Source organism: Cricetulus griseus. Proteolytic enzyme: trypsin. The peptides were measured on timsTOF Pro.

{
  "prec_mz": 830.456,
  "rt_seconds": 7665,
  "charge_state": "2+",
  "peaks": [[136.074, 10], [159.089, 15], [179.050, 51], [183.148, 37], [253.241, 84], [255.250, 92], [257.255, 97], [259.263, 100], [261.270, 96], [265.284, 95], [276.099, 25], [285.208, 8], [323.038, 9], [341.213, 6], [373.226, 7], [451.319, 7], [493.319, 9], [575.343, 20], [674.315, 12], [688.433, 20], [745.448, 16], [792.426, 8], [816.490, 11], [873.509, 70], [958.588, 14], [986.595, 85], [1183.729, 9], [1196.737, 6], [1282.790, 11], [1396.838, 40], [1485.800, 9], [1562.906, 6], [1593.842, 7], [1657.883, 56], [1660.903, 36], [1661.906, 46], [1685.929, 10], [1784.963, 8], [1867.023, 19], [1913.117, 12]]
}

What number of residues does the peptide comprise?
Its length is 14 residues.

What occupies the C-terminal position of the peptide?
Cysteine, i.e. C.

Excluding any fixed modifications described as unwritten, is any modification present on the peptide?
Yes. Modification(s): a TMTpro tag on the N-terminus and carbamidomethylation on C14.

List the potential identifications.
(tmtpro)-QAALGAGLPISTPC(cam)
Estimated confidence: 98%

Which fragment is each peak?
179.050 is y1; 276.099 is y2; 674.315 is y6; 575.343 is b3; 688.433 is b4; 745.448 is b5; 816.490 is b6; 873.509 is b7; 986.595 is b8; 1196.737 is b10

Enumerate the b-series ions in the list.
b3, b4, b5, b6, b7, b8 and b10.

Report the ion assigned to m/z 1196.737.
The signal at m/z 1196.737 corresponds to b10, namely the first 10 residues (QAALGAGLPI), charge 1+.

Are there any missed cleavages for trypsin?
No, none.

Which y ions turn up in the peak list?
y1, y2 and y6.